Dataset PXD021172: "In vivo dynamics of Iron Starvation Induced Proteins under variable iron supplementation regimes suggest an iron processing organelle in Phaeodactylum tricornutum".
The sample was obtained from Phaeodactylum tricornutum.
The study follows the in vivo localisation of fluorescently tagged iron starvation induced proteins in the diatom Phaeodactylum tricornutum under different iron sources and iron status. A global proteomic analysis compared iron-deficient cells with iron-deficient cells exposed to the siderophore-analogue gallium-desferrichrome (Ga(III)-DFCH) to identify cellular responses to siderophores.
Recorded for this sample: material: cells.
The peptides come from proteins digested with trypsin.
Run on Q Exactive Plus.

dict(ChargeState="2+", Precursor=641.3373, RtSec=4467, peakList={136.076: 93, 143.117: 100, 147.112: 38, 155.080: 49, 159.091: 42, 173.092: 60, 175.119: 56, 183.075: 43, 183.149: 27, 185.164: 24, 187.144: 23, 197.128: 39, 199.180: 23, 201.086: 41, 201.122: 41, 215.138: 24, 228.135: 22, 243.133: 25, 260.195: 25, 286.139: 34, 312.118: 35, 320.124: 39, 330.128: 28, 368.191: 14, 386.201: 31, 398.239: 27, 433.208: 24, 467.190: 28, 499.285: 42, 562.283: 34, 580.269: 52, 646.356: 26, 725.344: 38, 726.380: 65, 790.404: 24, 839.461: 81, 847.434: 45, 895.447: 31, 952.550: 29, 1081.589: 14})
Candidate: EAEIID(+57.02)FFLK
ID confidence: 70%
Neutral mass: 1280.660 Da
Fragment assignments: 147.112 -> y1, 173.092 -> a2, 183.075 -> b2-H2O, 201.086 -> b2, 260.195 -> y2, 312.118 -> b3-H2O, 330.128 -> b3, 433.208 -> int(ID(+57.02)F), 467.190 -> int(D(+57.02)FF), 726.380 -> y5, 839.461 -> y6, 952.550 -> y7, 1081.589 -> y8